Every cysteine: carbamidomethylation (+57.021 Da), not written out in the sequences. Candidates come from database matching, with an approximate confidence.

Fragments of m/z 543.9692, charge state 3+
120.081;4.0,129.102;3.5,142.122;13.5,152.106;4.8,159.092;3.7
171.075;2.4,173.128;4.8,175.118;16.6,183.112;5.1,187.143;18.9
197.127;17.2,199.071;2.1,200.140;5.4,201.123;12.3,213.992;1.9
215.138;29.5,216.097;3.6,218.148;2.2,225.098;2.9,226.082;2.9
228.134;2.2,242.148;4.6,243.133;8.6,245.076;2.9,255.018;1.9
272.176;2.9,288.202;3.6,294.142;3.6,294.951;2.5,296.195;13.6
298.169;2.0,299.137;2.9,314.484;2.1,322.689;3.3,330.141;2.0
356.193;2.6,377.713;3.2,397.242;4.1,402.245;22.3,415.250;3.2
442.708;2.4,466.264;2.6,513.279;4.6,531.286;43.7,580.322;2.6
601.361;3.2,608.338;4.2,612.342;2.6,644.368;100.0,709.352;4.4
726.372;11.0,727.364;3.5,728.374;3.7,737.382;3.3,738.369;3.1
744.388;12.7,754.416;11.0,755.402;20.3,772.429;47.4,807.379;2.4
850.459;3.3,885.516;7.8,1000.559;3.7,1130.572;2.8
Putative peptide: LTVTSQNLQLENLR via the M+1 peak (90%)
Modified residues: none; Elemental formula: C69H121N21O24; Calculated monoisotopic mass: 1627.8893 Da; Share of listed intensity explained: 81%; Cleavages seen: 9 of 13; Protein match: HLA class II histocompatibility antigen gamma chain (CD74, P04233); Organism: Homo sapiens; Measured neutral mass: 1628.886 Da (M+1 peak)
Peak annotations: 175.12 y1 +R, 288.20 y2 +L, 402.25 y3 +N, 531.29 y4 +E, 644.37 y5 +L, 322.69 y5++, 772.43 y6 +Q, 885.52 y7 +L, 215.14 b2 +LT, 415.25 b4 +VT, 744.39 b7 +SQN, 513.28 y4-H2O, 754.42 y6-H2O, 755.40 y6-NH3, 377.71 y6-H2O++, 197.13 b2-H2O, 296.20 b3-H2O, 397.24 b4-H2O, 726.37 b7-H2O, 727.36 b7-NH3, 187.14 a2, 173.13 int. TV-CO, 183.11 int. TV-H2O, 200.14 int. NL-CO, 201.12 int. TV, 216.10 int. SQ, 228.13 int. NL, 242.15 int. LQ, 243.13 int. LE, 330.14 int. SQN, 356.19 int. QNL, 728.37 b7-NH3 isotope

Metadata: The biological source of the sample is Homo sapiens. The proteins underwent trypsin digestion. Ion dissociation was performed by HCD.